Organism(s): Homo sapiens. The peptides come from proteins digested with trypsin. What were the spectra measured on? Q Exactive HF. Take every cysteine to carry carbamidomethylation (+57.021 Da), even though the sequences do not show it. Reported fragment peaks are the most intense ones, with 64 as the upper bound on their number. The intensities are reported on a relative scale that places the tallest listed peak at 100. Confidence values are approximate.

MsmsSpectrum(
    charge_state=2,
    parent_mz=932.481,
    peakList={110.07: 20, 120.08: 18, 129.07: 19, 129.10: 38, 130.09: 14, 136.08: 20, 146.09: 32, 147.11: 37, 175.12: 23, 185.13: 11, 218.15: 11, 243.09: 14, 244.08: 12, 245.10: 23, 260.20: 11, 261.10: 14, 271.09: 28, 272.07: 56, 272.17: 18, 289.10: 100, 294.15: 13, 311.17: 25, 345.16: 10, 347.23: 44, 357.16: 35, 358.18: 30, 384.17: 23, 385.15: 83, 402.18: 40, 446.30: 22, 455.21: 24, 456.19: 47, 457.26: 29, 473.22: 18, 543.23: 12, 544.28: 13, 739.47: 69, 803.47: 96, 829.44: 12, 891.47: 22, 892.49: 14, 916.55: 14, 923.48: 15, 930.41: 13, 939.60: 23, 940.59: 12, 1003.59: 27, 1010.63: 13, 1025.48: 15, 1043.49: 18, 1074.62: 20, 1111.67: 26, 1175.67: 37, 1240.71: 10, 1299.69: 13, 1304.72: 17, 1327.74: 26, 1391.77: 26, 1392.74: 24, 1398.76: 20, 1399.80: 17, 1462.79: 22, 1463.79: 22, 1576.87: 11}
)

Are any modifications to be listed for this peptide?
Yes (oxidation on M12).

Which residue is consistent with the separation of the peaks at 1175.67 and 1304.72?
The separation is 129.05, consistent with glutamate (E) at residue mass 129.04.

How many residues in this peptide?
17 residues long.

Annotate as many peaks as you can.
147.11 is y1; 260.20 is y2; 347.23 is y3; 446.30 is y4; 803.47 is y7; 916.55 is y8; 1003.59 is y9; 1074.62 is y10; 1175.67 is y11; 1304.72 is y12; 1462.79 is y14; 289.10 is b2; 402.18 is b3; 473.22 is b4; 129.10 is y1-H2O; 130.09 is y1-NH3; 739.47 is y7-CH4SO; 1010.63 is y10-CH4SO; 1111.67 is y11-CH4SO; 1327.74 is y13-CH4SO; 271.09 is b2-H2O; 272.07 is b2-NH3; 384.17 is b3-H2O; 385.15 is b3-NH3; 455.21 is b4-H2O; 456.19 is b4-NH3; 543.23 is b5-NH3; 930.41 is b9-H2O; 1043.49 is b10-H2O; 261.10 is a2; 923.48 is precursor-H2O++; 185.13 is internal IA; 245.10 is internal PM(ox); 345.16 is internal CIA; 358.18 is internal LPM(ox); 544.28 is internal PM(ox)IVS; 1463.79 is y14 M+1

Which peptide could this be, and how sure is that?
1) QCIASETASLPM(ox)IVSIK (confident, 99%)

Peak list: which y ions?
y1, y2, y3, y4, y7, y8, y9, y10, y11, y12 and y14.

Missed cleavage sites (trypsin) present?
No, none.

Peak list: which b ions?
b2, b3 and b4.

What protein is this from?
Left-right determination factor 2 (LEFTY2, O00292), residues 315 to 331.